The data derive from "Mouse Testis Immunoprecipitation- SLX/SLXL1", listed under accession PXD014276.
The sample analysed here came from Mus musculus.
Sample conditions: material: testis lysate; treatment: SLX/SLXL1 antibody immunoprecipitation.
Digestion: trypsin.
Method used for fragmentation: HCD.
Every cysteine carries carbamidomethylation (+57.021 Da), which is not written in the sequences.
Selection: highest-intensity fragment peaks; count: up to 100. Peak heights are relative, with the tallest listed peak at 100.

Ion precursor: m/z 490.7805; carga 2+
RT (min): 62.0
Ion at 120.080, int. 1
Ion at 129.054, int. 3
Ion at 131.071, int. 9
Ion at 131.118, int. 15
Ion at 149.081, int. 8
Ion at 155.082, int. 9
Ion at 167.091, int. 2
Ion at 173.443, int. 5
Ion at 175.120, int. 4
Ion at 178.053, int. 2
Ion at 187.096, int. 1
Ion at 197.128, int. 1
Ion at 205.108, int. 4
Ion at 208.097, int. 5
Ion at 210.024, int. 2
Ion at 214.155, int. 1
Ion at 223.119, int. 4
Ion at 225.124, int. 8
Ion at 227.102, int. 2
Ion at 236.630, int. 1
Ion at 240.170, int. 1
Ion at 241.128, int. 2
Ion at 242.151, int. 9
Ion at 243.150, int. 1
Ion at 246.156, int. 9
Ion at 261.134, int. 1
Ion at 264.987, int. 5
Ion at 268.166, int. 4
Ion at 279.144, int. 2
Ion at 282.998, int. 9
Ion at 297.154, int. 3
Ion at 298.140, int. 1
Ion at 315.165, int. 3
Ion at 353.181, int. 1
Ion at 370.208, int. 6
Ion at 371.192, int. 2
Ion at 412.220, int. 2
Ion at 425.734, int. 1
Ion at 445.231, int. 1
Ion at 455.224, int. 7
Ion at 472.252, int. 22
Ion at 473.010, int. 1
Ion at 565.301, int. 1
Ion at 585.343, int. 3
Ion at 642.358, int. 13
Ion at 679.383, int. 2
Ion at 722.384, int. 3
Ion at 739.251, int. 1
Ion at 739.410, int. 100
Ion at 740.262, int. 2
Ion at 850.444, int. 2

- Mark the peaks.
  175.120 y1, 246.156 y2, 472.252 y4, 236.630 y4++, 585.343 y5, 642.358 y6, 739.410 y7, 370.208 y7++, 242.151 b2, 455.224 y4-NH3, 722.384 y7-NH3, 850.444 y8-NH3, 225.124 b2-NH3, 214.155 a2, 155.082 int(PG), 227.102 int(PE), 268.166 int(PGL), 298.140 int(PEA), 565.301 int(PGLPEA)

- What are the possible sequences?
  LQPGLPEAR (confidence 0.99)

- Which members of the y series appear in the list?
  y1, y2, y4, y5, y6 and y7.

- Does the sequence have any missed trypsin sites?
  None were missed.